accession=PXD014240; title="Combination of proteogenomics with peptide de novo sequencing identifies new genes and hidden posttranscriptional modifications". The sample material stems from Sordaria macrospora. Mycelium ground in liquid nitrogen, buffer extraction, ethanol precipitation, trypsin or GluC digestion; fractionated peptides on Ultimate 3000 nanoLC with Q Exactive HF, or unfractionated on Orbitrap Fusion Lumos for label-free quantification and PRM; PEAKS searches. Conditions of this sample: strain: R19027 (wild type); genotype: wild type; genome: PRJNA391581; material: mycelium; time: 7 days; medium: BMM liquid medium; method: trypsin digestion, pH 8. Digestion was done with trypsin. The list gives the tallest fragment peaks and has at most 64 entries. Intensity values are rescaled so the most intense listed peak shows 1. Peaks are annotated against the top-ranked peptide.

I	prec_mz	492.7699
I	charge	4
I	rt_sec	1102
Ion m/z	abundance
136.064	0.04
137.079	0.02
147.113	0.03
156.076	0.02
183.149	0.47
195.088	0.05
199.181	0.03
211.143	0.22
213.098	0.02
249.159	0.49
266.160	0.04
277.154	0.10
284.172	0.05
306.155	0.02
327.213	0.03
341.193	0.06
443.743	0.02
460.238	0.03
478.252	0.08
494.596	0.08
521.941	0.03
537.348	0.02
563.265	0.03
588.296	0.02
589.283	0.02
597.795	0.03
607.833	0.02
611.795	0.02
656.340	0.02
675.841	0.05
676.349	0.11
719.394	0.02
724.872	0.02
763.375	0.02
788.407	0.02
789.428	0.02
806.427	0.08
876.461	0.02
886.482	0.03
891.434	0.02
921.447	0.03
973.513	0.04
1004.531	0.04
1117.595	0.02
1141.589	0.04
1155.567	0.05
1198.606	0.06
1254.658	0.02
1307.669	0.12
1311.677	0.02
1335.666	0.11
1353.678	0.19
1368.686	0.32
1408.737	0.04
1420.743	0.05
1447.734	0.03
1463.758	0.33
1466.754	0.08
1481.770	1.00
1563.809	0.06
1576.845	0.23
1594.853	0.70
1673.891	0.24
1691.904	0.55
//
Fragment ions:
147.113,y(1)+ +K
284.172,y(2)+ +H
341.193,y(3)+ +G
478.252,y(4)+ +H
719.394,y(6)+ +LQ
806.427,y(7)+ +S
921.447,y(8)+ +D
1155.567,y(10)+ +PH
1311.677,y(11)+ +R
656.340,y(11)++
1368.686,y(12)+ +G
1481.770,y(13)+ +I
494.596,y(13)+++
1594.853,y(14)+ +L
1691.904,y(15)+ +P
277.154,b(2)+ +IY
266.160,y(2)-H2O+
460.238,y(4)-H2O+
589.283,y(5)-NH3+
788.407,y(7)-H2O+
675.841,y(12)-H2O++
1463.758,y(13)-H2O+
1576.845,y(14)-H2O+
1673.891,y(15)-H2O+
249.159,a(2)+
183.149,internal-PL-CO
195.088,internal-HG
211.143,internal-PL
327.213,internal-IGR
537.348,internal-PLIGR
Plausible peptides: {"IYPLIGRPHDSLQHGHK": 0.99}
Modifications: none; Calculated monoisotopic mass: 1967.0490 Da; Mass error: +0.8 ppm; Intensity explained: 79%; Cleavages seen: 13 of 16; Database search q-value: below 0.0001; Protein match: Glutaminase A (SMACR_02525, A0A8S8ZQD4); Residues: 69-85; Taxon: Sordaria macrospora; Observed mass: 1967.050 Da